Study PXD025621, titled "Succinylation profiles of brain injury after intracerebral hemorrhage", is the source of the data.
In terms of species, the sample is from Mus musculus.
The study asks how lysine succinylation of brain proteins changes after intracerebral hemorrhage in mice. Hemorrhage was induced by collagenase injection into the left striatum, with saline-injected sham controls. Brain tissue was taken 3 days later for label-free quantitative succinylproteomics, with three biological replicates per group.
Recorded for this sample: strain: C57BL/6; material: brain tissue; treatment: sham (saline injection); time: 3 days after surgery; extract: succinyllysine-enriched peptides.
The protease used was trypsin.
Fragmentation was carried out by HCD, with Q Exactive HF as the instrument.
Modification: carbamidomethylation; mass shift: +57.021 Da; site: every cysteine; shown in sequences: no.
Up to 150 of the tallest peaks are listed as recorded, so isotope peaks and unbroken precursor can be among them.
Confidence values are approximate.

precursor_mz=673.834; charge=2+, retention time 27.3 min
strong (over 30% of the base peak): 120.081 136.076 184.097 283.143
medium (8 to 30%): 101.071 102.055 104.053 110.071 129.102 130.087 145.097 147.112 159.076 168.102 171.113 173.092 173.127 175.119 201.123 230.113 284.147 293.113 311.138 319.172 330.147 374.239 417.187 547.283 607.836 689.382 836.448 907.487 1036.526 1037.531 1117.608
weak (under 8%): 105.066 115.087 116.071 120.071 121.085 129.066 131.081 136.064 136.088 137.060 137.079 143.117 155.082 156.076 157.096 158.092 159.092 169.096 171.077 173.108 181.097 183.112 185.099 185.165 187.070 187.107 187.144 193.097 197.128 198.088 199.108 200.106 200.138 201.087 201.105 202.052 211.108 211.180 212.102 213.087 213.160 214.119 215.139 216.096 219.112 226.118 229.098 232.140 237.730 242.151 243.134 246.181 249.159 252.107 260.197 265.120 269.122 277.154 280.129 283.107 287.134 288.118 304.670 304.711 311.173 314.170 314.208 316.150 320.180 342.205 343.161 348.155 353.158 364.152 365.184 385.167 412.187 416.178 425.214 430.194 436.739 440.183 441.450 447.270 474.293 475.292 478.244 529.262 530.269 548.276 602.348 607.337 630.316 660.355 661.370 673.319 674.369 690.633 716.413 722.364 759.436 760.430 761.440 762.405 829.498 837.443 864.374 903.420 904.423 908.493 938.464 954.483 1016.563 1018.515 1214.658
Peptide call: FYEAFSK[+100.0160]NLK, probability 99%
Elemental formula: C64H91N13O19 | Explained intensity: 46% | Bonds covered: 8 of 9
Ions assigned: 102.06 immonium E | 120.08 immonium F | 121.09 immonium F isotope | 129.10 y1-H2O | 130.09 y1-NH3 | 136.08 immonium Y | 137.08 immonium Y isotope | 147.11 y1 | 173.09 int. EA-CO | 201.09 int. EA | 219.11 int. AF | 260.20 y2 | 265.12 int. YE-CO | 283.14 a2 | 284.15 a2 isotope | 293.11 int. YE | 311.14 b2 | 316.15 int. SK[+100.0160] | 343.16 int. K[+100.0160]N | 348.16 int. EAF | 364.15 int. YEA | 374.24 y3 | 412.19 a3 | 430.19 int. SK[+100.0160]N | 440.18 b3 | 602.35 y4 | 689.38 y5 | 836.45 y6 | 907.49 y7 | 908.49 y7 isotope | 1018.52 y8-H2O | 1036.53 y8 | 1037.53 y8 isotope